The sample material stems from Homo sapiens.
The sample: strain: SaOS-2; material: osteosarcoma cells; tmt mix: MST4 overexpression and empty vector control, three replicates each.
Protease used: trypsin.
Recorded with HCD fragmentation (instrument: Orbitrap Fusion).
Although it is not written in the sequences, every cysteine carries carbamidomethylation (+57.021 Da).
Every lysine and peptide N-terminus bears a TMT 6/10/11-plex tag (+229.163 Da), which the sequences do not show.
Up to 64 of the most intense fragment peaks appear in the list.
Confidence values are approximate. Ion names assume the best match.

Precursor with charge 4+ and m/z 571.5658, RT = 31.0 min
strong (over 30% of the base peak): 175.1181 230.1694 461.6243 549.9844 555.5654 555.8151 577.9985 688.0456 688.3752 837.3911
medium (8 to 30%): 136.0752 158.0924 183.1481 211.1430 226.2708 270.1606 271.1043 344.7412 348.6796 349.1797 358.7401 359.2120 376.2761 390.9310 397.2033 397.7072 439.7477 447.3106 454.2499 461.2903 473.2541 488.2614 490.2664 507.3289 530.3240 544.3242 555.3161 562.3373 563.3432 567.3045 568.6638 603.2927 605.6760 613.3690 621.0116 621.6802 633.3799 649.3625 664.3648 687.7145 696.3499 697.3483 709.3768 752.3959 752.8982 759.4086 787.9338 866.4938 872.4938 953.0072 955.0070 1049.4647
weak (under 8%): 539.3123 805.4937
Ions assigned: 136.0752 (Imm-Y); 158.0924 (y1-NH3); 175.1181 (y1); 230.1694 (intact tag); 358.7401 (b2++); 359.2120 (b1); 390.9310 (b4+++); 461.6243 (b6+++); 488.2614 (y4-CH4SO); 555.5654 (precursor-CH4SO++++); 555.8151 (precursor-CH4SO++++ iso1); 567.3045 (precursor-NH3++++); 577.9985 (b9+++); 603.2927 (y5-CH4SO); 837.3911 (y7-CH4SO); 866.4938 (b9++); 1049.4647 (y9-CH4SO)
Possible peptides:
- EKPKPDAYDM[+15.9949]MVR: tentative
- EKPKPDAYDMM[+15.9949]VR: doubtful
The fragments leave the site open.
From protein: Nucleolar protein 14 (NOP14, P78316)
Position in protein: 246-258
Species: Homo sapiens
Neutral mass: 2282.234 Da